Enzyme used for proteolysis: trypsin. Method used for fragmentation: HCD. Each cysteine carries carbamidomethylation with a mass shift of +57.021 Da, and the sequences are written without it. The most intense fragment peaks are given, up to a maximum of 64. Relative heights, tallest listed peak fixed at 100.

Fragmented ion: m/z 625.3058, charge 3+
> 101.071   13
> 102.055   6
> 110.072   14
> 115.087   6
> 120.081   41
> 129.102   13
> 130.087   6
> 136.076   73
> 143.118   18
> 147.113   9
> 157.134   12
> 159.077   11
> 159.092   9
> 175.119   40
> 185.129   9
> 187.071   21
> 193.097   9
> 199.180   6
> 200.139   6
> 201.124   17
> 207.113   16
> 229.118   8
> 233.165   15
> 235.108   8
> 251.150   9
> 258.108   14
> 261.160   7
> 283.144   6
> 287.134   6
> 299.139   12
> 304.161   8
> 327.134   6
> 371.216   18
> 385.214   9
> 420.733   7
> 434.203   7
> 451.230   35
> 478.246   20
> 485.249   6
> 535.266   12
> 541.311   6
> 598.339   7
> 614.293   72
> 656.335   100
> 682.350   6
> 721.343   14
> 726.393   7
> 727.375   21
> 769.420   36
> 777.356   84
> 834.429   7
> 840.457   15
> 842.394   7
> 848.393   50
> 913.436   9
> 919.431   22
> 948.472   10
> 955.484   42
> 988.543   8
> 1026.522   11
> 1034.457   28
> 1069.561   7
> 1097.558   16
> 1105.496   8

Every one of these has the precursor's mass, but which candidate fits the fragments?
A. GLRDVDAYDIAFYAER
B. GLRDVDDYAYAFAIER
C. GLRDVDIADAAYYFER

C (GLRDVDIADAAYYFER). How many b and y ions match? 5 for A, 4 for B and 19 for C.

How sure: 0.99
Peak assignments: 656.335 (b6), 777.356 (y5), 136.076 (immonium Y), 614.293 (y4), 848.393 (y6), 955.484 (b9), 120.081 (immonium F), 175.119 (y1), 769.420 (b7), 451.230 (y3), 1034.457 (y8), 919.431 (y7), 187.071 (int. AD), 478.246 (b9++), 143.118 (a2), 201.124 (int. DI-CO), 207.113 (int. AY-CO), 1097.558 (b11), 840.457 (b8), 258.108 (int. ADA), 299.139 (y4-NH3++), 157.134 (int. IA-CO), 1026.522 (b10), 159.077 (int. AD-CO), 385.214 (b7++), 185.129 (int. IA), 304.161 (y2), 235.108 (int. AY), 229.118 (int. DI), 1105.496 (y9), 434.203 (y3-NH3), 1069.561 (a11), 420.733 (b8++), 541.311 (b5), 287.134 (y2-NH3), 327.134 (int. YY), 102.055 (immonium E)